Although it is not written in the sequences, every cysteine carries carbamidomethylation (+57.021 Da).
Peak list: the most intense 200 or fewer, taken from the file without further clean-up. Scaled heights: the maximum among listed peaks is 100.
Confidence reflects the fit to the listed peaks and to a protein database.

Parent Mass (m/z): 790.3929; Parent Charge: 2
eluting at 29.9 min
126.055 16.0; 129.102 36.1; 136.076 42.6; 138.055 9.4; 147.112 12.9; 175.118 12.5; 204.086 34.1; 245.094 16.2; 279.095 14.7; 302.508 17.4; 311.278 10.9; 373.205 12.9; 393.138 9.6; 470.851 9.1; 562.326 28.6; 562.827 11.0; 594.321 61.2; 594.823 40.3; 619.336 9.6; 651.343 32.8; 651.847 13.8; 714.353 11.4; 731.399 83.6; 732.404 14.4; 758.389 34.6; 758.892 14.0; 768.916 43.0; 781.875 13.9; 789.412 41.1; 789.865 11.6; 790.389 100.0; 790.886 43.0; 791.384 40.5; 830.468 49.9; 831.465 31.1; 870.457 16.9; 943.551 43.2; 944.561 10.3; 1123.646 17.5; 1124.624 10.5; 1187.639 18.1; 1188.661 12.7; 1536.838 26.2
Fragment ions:
mz,ion
147.112,y1+
373.205,y3+
731.399,y6+
830.468,y7+
943.551,y8+
1187.639,y10+
594.321,y10++
651.343,y11++
279.095,b2+
393.138,b3+
129.102,y1-H2O+
1123.646,y10-CH4SO+
562.326,y10-CH4SO++
758.389,parent-CH4SO++
781.875,parent-NH3++
790.389,parent++
245.094,internal PM[Oxidation]
136.076,immonium Y
562.827,y10-CH4SO++ 13C
594.823,y10++ 13C
651.847,y11++ 13C
732.404,y6+ 13C
758.892,parent-CH4SO++ 13C
790.886,parent++ 13C
791.384,parent++ 13C2
831.465,y7+ 13C
944.561,y8+ 13C
First choice: YDNPM[Oxidation]LVTTRPEK (very high, 99%)
Intensity explained: 74% | Bonds covered: 7 of 12 | Observed mass: 1578.771 Da

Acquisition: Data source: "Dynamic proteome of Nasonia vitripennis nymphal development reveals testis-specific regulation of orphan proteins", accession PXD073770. Organism(s): Nasonia vitripennis. Proteolysis: trypsin. Tandem mass spectra were obtained on Q Exactive HF.